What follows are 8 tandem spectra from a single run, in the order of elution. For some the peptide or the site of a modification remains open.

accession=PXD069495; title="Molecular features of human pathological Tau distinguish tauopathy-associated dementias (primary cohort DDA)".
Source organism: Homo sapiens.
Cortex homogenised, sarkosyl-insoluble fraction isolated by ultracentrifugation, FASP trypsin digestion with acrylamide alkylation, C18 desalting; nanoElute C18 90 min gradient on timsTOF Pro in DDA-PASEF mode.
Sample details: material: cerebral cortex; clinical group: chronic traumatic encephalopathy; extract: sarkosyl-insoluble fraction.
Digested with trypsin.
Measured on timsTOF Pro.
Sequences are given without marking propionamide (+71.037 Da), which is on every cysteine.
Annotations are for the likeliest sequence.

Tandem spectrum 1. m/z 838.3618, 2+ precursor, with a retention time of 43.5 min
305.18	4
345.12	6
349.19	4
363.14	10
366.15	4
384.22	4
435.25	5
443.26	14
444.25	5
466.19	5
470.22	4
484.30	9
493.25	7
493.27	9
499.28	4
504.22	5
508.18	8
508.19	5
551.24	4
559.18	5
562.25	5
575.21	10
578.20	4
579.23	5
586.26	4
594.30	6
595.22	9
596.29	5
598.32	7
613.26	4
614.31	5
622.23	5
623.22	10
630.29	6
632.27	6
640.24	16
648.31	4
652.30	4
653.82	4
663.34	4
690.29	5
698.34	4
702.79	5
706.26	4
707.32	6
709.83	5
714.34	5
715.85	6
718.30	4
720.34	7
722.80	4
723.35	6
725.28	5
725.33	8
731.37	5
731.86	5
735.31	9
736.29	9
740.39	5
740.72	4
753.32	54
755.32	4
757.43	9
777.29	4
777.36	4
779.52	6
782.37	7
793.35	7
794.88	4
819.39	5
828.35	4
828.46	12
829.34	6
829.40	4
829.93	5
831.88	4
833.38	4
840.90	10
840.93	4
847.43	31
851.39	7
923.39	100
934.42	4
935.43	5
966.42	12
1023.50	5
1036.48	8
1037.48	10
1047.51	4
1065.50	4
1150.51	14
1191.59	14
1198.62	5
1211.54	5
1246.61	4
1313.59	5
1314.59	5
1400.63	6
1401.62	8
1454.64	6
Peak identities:
y3 +MAK: 349.19
y5 +SD: 551.24
y6 +T: 652.30
y8 +PC: 923.39
y9 +I: 1036.48
y10 +N: 1150.51
y11 +Y: 1313.59
y12 +S: 1400.63
b3 +CTS: 363.14
b5 +YN: 640.24
b6 +I: 753.32
b3-H2O: 345.12
b4-H2O: 508.18
b5-H2O: 622.23
b5-NH3: 623.22
b6-H2O: 735.31
b6-NH3: 736.29
a6: 725.33
parent-H2O^2: 829.34
int TSYN: 466.19
int PCTSD: 575.21
int PCTSDM: 706.26
y11 M+1: 1314.59
Top hit: CTSYNIPCTSDMAK
Estimated probability: 0.99
Modified residues: only the fixed ones
Monoisotopic mass: 1674.7052 Da
Mass error: +2.3 ppm
Backbone bonds with an ion: 8 of 13

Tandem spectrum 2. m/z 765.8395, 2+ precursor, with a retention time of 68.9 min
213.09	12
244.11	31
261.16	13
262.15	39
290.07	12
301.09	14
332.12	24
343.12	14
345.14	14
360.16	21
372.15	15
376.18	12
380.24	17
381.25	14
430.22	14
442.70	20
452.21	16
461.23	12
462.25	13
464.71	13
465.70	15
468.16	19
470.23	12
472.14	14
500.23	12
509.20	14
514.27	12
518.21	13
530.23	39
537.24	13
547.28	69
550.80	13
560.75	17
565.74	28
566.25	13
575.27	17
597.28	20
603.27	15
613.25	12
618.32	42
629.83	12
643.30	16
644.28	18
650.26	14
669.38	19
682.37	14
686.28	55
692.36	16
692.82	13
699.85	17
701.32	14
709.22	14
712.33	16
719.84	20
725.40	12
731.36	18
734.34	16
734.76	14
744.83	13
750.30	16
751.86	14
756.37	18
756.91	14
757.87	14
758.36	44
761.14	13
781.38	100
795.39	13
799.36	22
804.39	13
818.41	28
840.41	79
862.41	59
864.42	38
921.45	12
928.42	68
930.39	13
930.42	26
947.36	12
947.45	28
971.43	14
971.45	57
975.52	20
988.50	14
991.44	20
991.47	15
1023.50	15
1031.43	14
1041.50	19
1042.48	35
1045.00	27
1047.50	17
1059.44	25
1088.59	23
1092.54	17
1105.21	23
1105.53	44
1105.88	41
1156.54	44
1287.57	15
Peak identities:
y2 +SR: 262.15
y5 +AVD: 547.28
y6 +A: 618.32
y7 +Y: 781.38
y8 +M(ox): 928.42
y8^2: 464.71
y9 +I: 1041.50
y10 +D: 1156.54
y11 +M: 1287.57
y11^2: 644.28
b2 +GW: 244.11
b5 +MDI: 603.27
b6 +M(ox): 750.30
y3-NH3: 360.16
y8-CH4SO: 864.42
y9-H2O: 1023.50
y10-CH4SO: 1092.54
b9-CH4SO: 991.44
a5: 575.27
Top hit: GWMDIM(ox)YAAVDSR
Estimated probability: 0.99
Modified residues: oxidation on M6
Monoisotopic mass: 1529.6643 Da
Mass error: +0.1 ppm
Backbone bonds with an ion: 8 of 12

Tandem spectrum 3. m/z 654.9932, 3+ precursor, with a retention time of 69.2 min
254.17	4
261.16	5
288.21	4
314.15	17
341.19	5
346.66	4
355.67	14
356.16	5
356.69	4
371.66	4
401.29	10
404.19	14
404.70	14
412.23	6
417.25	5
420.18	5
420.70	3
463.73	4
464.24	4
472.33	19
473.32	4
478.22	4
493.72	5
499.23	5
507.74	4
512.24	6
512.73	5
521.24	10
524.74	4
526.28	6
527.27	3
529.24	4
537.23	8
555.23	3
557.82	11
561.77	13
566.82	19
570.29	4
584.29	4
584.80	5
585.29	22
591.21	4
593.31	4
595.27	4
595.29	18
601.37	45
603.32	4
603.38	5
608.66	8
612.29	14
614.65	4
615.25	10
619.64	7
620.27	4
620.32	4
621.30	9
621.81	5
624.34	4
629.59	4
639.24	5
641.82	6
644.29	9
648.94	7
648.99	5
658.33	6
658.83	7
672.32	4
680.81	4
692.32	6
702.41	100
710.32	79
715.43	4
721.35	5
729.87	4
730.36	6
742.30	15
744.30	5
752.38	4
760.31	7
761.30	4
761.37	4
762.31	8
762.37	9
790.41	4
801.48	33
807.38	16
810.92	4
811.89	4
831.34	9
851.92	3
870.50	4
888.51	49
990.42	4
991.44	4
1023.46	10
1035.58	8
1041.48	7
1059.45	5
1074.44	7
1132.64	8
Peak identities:
b2 +IF: 261.16
b14^2: 851.92
parent-H2O^3: 648.99
Top hit: IFITM(ox)M(ox)SESVRMMLNK
Estimated probability: 0.20
Not ruled out: IFITMM(ox)SESVRM(ox)MLNK (confidence 0.10); IFITMMSESVRM(ox)M(ox)LNK (confidence 0.10); IFITM(ox)MSESVRM(ox)MLNK (confidence 0.05); something else (confidence 0.55)

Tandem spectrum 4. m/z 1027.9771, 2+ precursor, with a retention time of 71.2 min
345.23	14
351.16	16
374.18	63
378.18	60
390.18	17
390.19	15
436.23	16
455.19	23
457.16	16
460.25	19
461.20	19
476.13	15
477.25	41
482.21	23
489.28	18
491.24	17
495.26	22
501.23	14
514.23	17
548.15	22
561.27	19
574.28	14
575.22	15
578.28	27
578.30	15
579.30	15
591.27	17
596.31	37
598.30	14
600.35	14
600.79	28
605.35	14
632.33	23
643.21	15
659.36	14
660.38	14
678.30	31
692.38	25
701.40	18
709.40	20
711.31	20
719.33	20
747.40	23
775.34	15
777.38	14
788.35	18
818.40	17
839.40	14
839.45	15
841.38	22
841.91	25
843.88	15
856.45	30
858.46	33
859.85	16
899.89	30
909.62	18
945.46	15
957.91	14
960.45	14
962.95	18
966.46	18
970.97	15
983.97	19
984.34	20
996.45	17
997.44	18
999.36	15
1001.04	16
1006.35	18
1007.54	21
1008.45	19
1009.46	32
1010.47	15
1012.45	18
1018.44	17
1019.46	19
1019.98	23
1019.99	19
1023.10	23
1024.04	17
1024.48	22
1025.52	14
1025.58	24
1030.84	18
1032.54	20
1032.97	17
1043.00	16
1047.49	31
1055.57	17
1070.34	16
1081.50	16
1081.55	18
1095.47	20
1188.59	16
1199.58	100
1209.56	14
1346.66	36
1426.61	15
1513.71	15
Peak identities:
y3 +GM(ox)K: 351.16
y7: 777.38
y9 +GC: 1008.45
y10 +S: 1095.47
y15^2: 841.38
b3 +MEL: 374.18
b8: 960.45
b9 +S: 1047.49
parent-NH3^2: 1019.46
Top hit: MELLGCELSGCSEPLGM(ox)K
Estimated probability: 0.90
Modified residues: oxidation on M17
Monoisotopic mass: 2053.9193 Da
Mass error: +9.9 ppm
Backbone bonds with an ion: 5 of 17

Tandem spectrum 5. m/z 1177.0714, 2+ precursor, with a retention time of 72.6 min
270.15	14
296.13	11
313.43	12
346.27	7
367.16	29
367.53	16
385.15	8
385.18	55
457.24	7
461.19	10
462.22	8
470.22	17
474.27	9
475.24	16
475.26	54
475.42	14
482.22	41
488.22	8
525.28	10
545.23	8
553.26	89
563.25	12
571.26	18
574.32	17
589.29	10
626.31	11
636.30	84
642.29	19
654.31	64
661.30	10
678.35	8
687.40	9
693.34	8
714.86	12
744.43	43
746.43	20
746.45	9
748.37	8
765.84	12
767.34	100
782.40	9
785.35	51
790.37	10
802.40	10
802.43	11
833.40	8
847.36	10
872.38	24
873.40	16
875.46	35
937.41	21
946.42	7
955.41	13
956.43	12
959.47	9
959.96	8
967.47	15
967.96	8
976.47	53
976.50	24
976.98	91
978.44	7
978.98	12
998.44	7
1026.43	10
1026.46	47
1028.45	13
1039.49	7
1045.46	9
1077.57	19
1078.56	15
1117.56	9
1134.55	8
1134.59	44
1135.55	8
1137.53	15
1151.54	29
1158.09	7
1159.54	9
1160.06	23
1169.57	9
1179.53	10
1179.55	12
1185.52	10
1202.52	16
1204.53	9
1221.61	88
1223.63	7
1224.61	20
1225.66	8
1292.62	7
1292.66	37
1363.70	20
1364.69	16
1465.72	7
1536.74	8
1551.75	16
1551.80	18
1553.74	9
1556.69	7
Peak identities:
y4: 475.24
y5 +V: 574.32
y6 +L: 687.40
y7 +G: 744.43
y8 +M: 875.46
y9 +T: 976.50
y10 +T: 1077.57
y11 +G: 1134.59
y12 +S: 1221.61
y13 +A: 1292.66
y14 +A: 1363.70
y16 +ST: 1551.75
y20^2: 976.47
y4-H2O: 457.24
y9-NH3: 959.47
y11-NH3: 1117.56
y17-NH3^2: 833.40
y20-H2O^2: 967.47
y20-NH3^2: 967.96
b4-NH3: 385.18
b5-NH3: 482.22
b6-NH3: 553.26
b7-NH3: 654.31
b8-NH3: 785.35
b9-NH3: 872.38
b13-NH3: 1202.52
y20^2 M+1: 976.98
Top hit: QTTAPATMSTAASGTTMGLVEQAK
Estimated probability: 0.99
Modified residues: none
Monoisotopic mass: 2352.1301 Da
Mass error: -0.8 ppm
Backbone bonds with an ion: 13 of 23

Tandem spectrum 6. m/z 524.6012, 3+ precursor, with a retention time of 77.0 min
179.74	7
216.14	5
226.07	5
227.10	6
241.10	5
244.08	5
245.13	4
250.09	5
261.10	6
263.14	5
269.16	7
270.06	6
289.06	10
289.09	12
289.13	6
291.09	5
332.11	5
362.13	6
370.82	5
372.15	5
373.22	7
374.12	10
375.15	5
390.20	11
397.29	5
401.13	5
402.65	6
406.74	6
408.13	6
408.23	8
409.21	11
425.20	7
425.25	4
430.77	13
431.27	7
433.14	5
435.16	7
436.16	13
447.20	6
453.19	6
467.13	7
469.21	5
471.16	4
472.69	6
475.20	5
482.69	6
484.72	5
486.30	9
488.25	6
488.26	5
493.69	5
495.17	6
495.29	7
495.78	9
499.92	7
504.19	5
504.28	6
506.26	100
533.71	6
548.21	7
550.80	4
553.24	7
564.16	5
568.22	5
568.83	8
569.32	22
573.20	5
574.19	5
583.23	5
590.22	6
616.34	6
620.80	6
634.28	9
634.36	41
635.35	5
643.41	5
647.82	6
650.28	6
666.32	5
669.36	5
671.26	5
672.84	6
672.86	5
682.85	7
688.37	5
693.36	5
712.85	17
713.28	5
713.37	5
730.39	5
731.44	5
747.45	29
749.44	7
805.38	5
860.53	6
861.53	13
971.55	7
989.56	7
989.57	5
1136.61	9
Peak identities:
y3 +FDK: 409.21
y4 +P: 506.26
y5 +K: 634.36
y6 +I: 747.45
y7 +I: 860.53
y7^2: 430.77
y8 +E: 989.57
y8^2: 495.29
y9 +F: 1136.61
y9^2: 568.83
b2 +NC: 289.09
b3 +F: 436.16
b4 +F: 583.23
y4-H2O: 488.25
y5-H2O: 616.34
y8-H2O: 971.55
a2: 261.10
int KPF: 373.22
int FEI: 390.20
Top hit: NCFFEIIKPFDK
Estimated probability: 0.99
Modified residues: only the fixed ones
Monoisotopic mass: 1570.7854 Da
Mass error: -2.3 ppm
Backbone bonds with an ion: 8 of 11

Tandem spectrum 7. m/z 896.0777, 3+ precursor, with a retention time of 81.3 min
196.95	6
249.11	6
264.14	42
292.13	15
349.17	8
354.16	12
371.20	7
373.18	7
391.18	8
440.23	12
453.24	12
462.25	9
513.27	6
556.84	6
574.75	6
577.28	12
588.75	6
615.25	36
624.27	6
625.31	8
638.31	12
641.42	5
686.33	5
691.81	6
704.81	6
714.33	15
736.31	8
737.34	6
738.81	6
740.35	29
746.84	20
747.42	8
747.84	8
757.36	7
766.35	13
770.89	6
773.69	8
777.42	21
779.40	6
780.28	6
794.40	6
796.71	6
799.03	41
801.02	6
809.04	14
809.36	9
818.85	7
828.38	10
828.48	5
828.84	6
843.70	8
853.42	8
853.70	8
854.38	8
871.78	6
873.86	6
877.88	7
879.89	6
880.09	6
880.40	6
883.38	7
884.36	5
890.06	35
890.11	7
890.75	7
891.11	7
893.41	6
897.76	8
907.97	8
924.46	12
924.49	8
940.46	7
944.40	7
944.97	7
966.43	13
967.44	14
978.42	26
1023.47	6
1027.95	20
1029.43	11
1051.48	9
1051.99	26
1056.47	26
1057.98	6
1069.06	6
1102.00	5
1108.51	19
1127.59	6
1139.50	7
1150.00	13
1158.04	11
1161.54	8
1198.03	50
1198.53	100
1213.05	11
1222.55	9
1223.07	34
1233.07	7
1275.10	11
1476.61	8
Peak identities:
y3 +EDK: 391.18
y9: 1139.50
y12^2 +PQK: 746.84
y13^2 +Y: 828.38
y15^2 +EF: 966.43
y17^2 +GI: 1051.48
y18^2 +N: 1108.51
y19^2 +V: 1158.04
y20^2 +E: 1222.55
b20^2: 1213.05
b3-H2O: 354.16
b4-H2O: 453.24
Top hit: ELEVNGIEFYPQKEFDEDLEDK
Estimated probability: 0.90
Modified residues: none
Monoisotopic mass: 2685.2334 Da
Mass error: -8.2 ppm
Backbone bonds with an ion: 10 of 21

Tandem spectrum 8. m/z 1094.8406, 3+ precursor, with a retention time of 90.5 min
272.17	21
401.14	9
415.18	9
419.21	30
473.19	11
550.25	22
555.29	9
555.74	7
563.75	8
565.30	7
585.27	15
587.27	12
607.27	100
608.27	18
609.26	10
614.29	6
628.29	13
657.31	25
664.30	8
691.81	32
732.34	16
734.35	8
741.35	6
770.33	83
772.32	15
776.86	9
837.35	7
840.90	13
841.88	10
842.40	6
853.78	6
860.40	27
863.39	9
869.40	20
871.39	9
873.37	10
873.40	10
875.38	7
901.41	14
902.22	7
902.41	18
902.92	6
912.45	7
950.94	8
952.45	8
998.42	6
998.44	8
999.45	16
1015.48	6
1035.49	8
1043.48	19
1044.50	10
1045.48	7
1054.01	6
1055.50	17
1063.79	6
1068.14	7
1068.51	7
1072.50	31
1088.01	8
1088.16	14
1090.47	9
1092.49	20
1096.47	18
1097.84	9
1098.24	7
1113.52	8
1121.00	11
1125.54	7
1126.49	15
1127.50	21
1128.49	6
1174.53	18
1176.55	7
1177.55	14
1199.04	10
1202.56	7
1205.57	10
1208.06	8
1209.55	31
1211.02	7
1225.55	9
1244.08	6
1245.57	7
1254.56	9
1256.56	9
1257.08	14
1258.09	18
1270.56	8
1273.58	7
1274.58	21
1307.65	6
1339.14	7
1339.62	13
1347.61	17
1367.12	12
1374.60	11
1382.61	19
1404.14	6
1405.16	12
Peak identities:
y2 +PR: 272.17
y3 +M(ox): 419.21
y4 +M: 550.25
y5 +G: 607.27
y6 +Y: 770.33
y7 +V: 869.40
y8 +E: 998.44
y9 +Q: 1126.49
y9^2: 563.75
y10 +Q: 1254.56
y11 +Q: 1382.61
y11^2: 691.81
y12^2 +V: 741.35
y13^2 +A: 776.86
y14^2 +Q: 840.90
y21^2: 1205.57
b4: 415.18
b6 +LE: 657.31
b8 +SE: 873.37
b10 +GL: 1043.48
b11 +M: 1174.53
b12 +A: 1245.57
b13 +E: 1374.60
y12-H2O^2: 732.34
Top hit: VAEDLESEGLMAEEVQAVQQQEVYGMM(ox)PR
Estimated probability: 0.95
Modified residues: oxidation on M27
Monoisotopic mass: 3281.4890 Da
Mass error: +3.3 ppm
Backbone bonds with an ion: 20 of 28